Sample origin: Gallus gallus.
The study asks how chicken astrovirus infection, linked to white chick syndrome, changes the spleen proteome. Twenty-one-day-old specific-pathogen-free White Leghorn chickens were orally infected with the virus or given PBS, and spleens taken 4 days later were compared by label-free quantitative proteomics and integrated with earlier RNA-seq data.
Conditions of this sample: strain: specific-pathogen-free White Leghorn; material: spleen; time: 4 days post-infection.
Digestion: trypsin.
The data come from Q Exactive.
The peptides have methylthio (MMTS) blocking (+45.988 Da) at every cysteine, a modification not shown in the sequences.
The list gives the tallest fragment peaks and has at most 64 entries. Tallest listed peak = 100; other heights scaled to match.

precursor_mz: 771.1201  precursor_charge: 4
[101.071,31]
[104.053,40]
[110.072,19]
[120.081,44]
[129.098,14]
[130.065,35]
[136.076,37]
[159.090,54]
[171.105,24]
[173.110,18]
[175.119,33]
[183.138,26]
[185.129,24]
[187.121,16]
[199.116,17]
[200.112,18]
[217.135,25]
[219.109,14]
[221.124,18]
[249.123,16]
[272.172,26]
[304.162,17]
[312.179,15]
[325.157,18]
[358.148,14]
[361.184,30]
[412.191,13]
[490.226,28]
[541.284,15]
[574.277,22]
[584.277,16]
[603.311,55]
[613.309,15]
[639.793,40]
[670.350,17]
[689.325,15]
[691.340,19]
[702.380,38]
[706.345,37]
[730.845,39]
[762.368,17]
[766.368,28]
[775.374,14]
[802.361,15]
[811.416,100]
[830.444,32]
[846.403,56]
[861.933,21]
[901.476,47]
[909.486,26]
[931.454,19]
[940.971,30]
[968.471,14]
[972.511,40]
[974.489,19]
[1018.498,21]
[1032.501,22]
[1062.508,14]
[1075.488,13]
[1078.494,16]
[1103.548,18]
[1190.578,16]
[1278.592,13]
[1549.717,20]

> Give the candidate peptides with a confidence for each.
MPEPTAHDVTAQVTAPSGTSMAAQVLEGER (prob. 99%)

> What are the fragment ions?
Q immonium (101.071); M immonium (104.053); H immonium (110.072); y1 (175.119); y2 (304.162); b3 (358.148); y3 (361.184); y4 (490.226); y5 (603.311); b12++ (639.793); b13++ (689.325); y6 (702.380); b14-H2O++ (730.845); b15-H2O++ (766.368); b15++ (775.374); y7 (830.444); y8 (901.476); y9 (972.511); y10 (1103.548); y11 (1190.578); b12 (1278.592); b15 (1549.717)